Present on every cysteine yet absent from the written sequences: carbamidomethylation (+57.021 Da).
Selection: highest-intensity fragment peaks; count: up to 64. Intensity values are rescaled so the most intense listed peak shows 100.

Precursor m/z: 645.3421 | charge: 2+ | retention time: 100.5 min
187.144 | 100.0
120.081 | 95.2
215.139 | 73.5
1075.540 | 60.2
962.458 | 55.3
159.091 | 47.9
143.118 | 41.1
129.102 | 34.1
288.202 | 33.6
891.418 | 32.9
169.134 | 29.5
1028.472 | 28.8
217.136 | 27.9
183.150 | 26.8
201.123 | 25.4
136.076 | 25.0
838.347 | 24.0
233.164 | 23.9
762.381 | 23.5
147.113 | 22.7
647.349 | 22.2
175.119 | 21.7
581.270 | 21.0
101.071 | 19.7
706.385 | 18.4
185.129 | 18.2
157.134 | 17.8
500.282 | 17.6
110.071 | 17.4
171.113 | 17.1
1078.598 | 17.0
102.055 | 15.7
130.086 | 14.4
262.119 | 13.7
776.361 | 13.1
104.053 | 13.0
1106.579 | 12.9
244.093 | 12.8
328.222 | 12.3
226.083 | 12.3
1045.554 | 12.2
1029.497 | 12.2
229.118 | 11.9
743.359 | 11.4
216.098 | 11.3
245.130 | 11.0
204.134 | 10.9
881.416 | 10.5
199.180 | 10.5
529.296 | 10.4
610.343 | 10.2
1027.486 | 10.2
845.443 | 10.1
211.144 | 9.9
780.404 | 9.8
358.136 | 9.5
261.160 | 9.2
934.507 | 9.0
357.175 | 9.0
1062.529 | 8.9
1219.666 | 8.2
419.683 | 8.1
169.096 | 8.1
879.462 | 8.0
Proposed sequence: TILAEDFPDIR
Estimated confidence: secure, 99%
Competing matches: none close
Mods: none
Molecular formula: C58H92N14O19
Calculated monoisotopic mass: 1288.6663 Da
Error: +2.6 ppm
Residues the ladder does not order: T1-I2, P8-D9
Matched peaks: 175.119 (y1), 288.202 (y2), 500.282 (y4), 647.349 (y5), 762.381 (y6), 891.418 (y7), 962.458 (y8), 1075.540 (y9), 215.139 (b2), 328.222 (b3), 187.144 (a2), 102.055 (E immonium), 120.081 (F immonium)

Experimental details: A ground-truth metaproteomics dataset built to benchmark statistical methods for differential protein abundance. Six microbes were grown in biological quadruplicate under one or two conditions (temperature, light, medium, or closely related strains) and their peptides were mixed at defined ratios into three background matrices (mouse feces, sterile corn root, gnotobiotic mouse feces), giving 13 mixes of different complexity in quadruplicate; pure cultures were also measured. Digest: trypsin. Data were collected with HCD fragmentation on Orbitrap Exploris 480.